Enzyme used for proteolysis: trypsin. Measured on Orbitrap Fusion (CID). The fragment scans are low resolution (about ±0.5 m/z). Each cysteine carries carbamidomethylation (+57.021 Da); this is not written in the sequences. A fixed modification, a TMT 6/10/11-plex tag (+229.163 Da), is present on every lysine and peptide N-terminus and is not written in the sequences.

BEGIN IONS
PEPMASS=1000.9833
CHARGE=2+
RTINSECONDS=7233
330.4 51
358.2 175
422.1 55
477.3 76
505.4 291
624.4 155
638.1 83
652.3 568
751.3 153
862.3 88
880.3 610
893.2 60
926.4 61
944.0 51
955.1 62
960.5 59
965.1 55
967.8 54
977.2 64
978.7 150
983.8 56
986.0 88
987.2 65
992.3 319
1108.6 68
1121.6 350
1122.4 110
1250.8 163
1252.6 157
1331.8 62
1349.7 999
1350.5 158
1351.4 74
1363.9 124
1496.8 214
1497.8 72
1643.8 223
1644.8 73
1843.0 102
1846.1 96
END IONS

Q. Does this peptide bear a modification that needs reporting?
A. No, nothing to report.

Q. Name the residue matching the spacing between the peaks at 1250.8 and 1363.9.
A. The residue mass of leucine or isoleucine (L/I) is 113.1, which matches the gap of 113.1.

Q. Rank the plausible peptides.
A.
- QFFPGSIDELSECSR - 0.99

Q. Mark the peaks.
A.
422.1,y3
638.1,y5
751.3,y6
880.3,y7
1108.6,y9
1252.6,y11
1349.7,y12
1496.8,y13
1643.8,y14
358.2,b1
505.4,b2
652.3,b3
1121.6,b8
1250.8,b9
1363.9,b10
1331.8,y12-H2O
330.4,a1
477.3,a2
624.4,a3
992.3,prec-H2O++
1122.4,b8 isotope
1350.5,y12 isotope
1497.8,y13 isotope
1644.8,y14 isotope

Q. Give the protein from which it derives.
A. tRNA-splicing endonuclease positive effector (PAPYR_10549, A0ABQ8U5S2), residues 1682 to 1696.